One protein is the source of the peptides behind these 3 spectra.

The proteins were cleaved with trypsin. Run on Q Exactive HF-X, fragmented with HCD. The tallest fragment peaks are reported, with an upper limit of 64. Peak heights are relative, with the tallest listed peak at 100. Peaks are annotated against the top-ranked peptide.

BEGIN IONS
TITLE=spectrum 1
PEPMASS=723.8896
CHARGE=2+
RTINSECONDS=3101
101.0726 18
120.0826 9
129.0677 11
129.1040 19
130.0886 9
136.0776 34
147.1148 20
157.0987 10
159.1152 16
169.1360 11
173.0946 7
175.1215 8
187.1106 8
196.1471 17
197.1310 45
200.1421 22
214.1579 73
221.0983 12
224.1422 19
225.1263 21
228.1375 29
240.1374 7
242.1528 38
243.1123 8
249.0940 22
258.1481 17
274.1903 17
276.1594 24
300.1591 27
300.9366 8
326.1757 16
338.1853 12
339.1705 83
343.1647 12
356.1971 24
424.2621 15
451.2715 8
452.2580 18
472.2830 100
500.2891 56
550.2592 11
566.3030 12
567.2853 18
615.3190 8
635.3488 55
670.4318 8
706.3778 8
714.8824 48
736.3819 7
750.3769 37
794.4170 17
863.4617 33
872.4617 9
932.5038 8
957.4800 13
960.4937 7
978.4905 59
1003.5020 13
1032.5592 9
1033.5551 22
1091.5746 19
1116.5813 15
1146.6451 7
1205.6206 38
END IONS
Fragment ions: 147.1148 (y1); 276.1594 (y2); 472.2830 (y4); 635.3488 (y5); 750.3769 (y6); 863.4617 (y7); 978.4905 (y8); 1091.5746 (y9); 1205.6206 (y10); 242.1528 (b2); 356.1971 (b3); 129.1040 (y1-H2O); 130.0886 (y1-NH3); 258.1481 (y2-H2O); 224.1422 (b2-H2O); 225.1263 (b2-NH3); 338.1853 (b3-H2O); 339.1705 (b3-NH3); 451.2715 (b4-H2O); 452.2580 (b4-NH3); 566.3030 (b5-H2O); 567.2853 (b5-NH3); 794.4170 (b7-H2O); 957.4800 (b8-H2O); 101.0726 (a1); 214.1579 (a2); 714.8824 (p-H2O^2); 169.1360 (PV-CO internal); 197.1310 (PV internal); 200.1421 (LN-CO internal); 228.1375 (LN internal); 326.1757 (PVE internal); 343.1647 (NLD internal); 136.0776 (imm(Y))
Sequence: QLNLDIDYPVEK (0.99)

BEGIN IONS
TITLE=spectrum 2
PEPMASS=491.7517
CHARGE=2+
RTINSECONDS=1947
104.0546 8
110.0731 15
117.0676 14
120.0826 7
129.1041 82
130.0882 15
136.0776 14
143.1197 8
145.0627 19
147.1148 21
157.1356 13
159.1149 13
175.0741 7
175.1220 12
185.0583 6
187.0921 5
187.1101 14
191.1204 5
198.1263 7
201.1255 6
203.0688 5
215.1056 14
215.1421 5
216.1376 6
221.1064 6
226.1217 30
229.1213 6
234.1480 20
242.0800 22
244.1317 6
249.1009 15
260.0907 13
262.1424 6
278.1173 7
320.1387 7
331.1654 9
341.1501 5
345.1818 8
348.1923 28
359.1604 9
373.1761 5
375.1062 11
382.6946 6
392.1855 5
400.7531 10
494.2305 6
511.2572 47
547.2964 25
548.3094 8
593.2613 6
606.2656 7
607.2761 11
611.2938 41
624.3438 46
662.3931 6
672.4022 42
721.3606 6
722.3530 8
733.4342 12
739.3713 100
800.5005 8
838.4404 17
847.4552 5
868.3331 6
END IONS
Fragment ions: 147.1148 (y1); 234.1480 (y2); 348.1923 (y3); 511.2572 (y4); 624.3438 (y5); 739.3713 (y6); 838.4404 (y7); 145.0627 (b2); 244.1317 (b3); 359.1604 (b4); 129.1041 (y1-H2O); 130.0882 (y1-NH3); 331.1654 (y3-NH3); 494.2305 (y4-NH3); 721.3606 (y6-H2O); 226.1217 (b3-H2O); 341.1501 (b4-H2O); 117.0676 (a2); 216.1376 (a3); 159.1149 (SV-CO internal); 187.1101 (SV internal); 201.1255 (DL-CO internal); 215.1056 (VD internal); 229.1213 (DL internal); 278.1173 (YN internal); 392.1855 (DLY internal); 136.0776 (imm(Y))
Sequence: GSVDLYNSK (0.99)

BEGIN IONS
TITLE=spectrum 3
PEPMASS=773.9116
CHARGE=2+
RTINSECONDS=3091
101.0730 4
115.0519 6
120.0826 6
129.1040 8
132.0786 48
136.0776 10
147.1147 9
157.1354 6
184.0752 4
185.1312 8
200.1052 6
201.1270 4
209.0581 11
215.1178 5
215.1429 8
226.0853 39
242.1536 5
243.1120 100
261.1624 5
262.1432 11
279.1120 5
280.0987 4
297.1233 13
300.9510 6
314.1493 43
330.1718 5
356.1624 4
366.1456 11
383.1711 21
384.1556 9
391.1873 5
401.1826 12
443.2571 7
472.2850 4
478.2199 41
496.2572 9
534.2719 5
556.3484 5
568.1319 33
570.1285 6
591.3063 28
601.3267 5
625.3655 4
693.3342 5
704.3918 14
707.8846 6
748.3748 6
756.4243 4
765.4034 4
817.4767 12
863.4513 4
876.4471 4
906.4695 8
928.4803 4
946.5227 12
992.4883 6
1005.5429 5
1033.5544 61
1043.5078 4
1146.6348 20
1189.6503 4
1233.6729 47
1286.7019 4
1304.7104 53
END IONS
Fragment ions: 147.1147 (y1); 262.1432 (y2); 391.1873 (y3); 478.2199 (y4); 591.3063 (y5); 704.3918 (y6); 817.4767 (y7); 946.5227 (y8); 1033.5544 (y9); 1146.6348 (y10); 1233.6729 (y11); 1304.7104 (y12); 243.1120 (b2); 314.1493 (b3); 401.1826 (b4); 129.1040 (y1-H2O); 1286.7019 (y12-H2O); 707.8846 (y13-H2O^2); 226.0853 (b2-NH3); 297.1233 (b3-NH3); 383.1711 (b4-H2O); 384.1556 (b4-NH3); 496.2572 (b5-H2O); 215.1178 (a2); 765.4034 (p-NH3^2); 200.1052 (QA internal); 201.1270 (SI internal); 330.1718 (ISE internal); 443.2571 (ISEL internal); 101.0730 (imm(Q))
Sequence: NQASISELIISEDK (0.99)

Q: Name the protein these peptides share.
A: RNA methyltransferase (RAK27_06995, A0AAW9JPL6, Carnobacterium maltaromaticum).

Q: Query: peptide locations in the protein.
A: NQASISELIISEDK (44-57), QLNLDIDYPVEK (58-69), GSVDLYNSK (141-149).

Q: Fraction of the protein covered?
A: 14% (35 of 254 residues).